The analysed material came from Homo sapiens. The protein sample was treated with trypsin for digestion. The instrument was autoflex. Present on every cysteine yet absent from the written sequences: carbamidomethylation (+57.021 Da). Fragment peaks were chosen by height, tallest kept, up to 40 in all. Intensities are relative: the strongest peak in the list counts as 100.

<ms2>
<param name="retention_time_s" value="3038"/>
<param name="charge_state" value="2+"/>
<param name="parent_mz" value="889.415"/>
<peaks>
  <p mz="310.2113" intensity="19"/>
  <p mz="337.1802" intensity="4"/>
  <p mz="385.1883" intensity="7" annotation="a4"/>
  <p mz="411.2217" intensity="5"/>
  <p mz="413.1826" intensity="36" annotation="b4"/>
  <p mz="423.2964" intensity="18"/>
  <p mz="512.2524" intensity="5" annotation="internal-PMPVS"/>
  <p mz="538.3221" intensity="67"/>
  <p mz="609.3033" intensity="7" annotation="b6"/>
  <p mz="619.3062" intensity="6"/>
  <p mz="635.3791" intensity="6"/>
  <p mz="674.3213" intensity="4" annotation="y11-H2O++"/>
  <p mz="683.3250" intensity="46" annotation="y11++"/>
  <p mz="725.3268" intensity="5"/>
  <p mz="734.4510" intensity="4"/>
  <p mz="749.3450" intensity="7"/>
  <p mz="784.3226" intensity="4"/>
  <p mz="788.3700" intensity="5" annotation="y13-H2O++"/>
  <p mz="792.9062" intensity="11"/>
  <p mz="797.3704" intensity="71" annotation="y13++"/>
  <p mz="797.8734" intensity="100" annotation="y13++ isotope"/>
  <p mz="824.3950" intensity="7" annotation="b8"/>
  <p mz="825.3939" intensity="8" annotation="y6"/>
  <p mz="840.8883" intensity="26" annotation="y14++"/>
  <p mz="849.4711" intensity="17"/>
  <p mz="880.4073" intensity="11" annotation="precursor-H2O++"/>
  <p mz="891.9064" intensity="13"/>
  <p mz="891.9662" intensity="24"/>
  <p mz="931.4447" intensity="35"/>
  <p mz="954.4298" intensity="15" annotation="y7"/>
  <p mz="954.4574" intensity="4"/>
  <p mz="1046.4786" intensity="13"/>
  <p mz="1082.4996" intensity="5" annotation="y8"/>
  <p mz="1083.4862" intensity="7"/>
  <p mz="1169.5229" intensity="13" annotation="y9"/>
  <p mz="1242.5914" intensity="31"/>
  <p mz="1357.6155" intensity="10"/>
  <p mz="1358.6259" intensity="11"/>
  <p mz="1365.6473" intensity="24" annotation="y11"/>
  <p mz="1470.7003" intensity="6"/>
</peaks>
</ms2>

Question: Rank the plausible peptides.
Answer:
1. PSPMPVSQECFETLR (secure)

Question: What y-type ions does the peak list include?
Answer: y6, y7, y8, y9, y11, y13 and y14.